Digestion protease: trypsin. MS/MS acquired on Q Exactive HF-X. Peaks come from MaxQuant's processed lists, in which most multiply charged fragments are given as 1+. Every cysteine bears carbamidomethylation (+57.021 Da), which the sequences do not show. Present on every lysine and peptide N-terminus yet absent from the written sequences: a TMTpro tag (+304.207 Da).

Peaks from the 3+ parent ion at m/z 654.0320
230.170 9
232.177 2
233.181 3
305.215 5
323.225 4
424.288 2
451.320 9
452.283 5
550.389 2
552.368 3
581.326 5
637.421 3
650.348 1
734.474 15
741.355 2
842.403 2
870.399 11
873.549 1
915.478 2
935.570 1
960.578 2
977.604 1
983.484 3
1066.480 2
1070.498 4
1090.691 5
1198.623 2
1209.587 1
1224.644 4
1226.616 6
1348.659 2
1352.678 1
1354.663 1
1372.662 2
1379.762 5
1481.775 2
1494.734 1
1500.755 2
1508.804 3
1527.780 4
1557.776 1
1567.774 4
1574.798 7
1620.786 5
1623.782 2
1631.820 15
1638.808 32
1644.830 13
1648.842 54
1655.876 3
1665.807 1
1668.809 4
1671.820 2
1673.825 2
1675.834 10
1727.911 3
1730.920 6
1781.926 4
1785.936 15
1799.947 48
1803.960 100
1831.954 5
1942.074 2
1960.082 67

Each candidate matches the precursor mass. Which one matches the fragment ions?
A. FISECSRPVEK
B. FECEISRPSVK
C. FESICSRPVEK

B fits best.

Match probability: 99%
Interpreted peaks: y1 at 451.320 | y2 at 550.389 | y3 at 637.421 | y4 at 734.474 | y6 at 977.604 | y7 at 1090.691 | y9 at 1379.762 | y10 at 1508.804 | b1 at 452.283 | b2 at 581.326 | b3 at 741.355 | b4 at 870.399 | b5 at 983.484 | b7 at 1226.616 | y5-NH3 at 873.549 | y6-NH3 at 960.578 | b7-NH3 at 1209.587 | a1 at 424.288 | a4 at 842.403 | a7 at 1198.623 | p at 1960.082 | whole tag at 305.215